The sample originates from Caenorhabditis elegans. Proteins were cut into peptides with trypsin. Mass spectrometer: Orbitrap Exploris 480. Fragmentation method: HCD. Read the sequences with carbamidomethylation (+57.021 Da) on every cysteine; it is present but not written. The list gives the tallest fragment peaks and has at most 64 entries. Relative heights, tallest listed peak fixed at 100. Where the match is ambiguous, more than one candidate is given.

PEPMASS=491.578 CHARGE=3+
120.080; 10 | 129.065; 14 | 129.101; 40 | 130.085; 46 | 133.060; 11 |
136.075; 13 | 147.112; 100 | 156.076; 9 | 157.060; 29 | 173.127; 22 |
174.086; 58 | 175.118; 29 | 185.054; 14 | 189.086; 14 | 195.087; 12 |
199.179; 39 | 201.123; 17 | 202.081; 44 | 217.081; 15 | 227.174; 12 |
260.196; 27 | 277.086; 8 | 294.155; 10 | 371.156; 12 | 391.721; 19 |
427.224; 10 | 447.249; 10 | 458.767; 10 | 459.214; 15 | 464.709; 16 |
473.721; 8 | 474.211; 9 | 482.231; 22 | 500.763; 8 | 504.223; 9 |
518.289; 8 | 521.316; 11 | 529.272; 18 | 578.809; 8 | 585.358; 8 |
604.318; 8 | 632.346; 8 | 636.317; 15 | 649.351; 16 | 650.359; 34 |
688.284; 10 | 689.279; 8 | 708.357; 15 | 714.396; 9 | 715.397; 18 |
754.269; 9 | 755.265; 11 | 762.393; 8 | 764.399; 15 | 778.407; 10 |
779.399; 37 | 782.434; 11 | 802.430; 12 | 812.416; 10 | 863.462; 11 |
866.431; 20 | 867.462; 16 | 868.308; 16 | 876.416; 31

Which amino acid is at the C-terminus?
Residue: lysine (K).

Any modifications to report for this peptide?
Yes, this peptide has oxidation on M9.

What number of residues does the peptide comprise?
Number of residues: 14.

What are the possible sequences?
{"SNDVGHVVM(ox)ASNVK": "high"}

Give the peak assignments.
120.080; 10 n/a | 129.065; 14 n/a | 129.101; 40 y1-H2O | 130.085; 46 y1-NH3 | 133.060; 11 n/a |
136.075; 13 n/a | 147.112; 100 y1 | 156.076; 9 n/a | 157.060; 29 n/a | 173.127; 22 n/a |
174.086; 58 a2 | 175.118; 29 n/a | 185.054; 14 b2-NH3 | 189.086; 14 n/a | 195.087; 12 n/a |
199.179; 39 n/a | 201.123; 17 n/a | 202.081; 44 b2 | 217.081; 15 n/a | 227.174; 12 n/a |
260.196; 27 n/a | 277.086; 8 n/a | 294.155; 10 internal-VGH | 371.156; 12 n/a | 391.721; 19 n/a |
427.224; 10 n/a | 447.249; 10 y4 | 458.767; 10 n/a | 459.214; 15 n/a | 464.709; 16 n/a |
473.721; 8 n/a | 474.211; 9 n/a | 482.231; 22 n/a | 500.763; 8 y9++ | 504.223; 9 n/a |
518.289; 8 y5 | 521.316; 11 n/a | 529.272; 18 y10++ | 578.809; 8 y11++ | 585.358; 8 n/a |
604.318; 8 y12-CH4SO++ | 632.346; 8 n/a | 636.317; 15 y12++ | 649.351; 16 n/a | 650.359; 34 n/a |
688.284; 10 n/a | 689.279; 8 n/a | 708.357; 15 n/a | 714.396; 9 n/a | 715.397; 18 n/a |
754.269; 9 n/a | 755.265; 11 n/a | 762.393; 8 n/a | 764.399; 15 y7 | 778.407; 10 n/a |
779.399; 37 n/a | 782.434; 11 n/a | 802.430; 12 n/a | 812.416; 10 n/a | 863.462; 11 y8 |
866.431; 20 n/a | 867.462; 16 n/a | 868.308; 16 n/a | 876.416; 31 n/a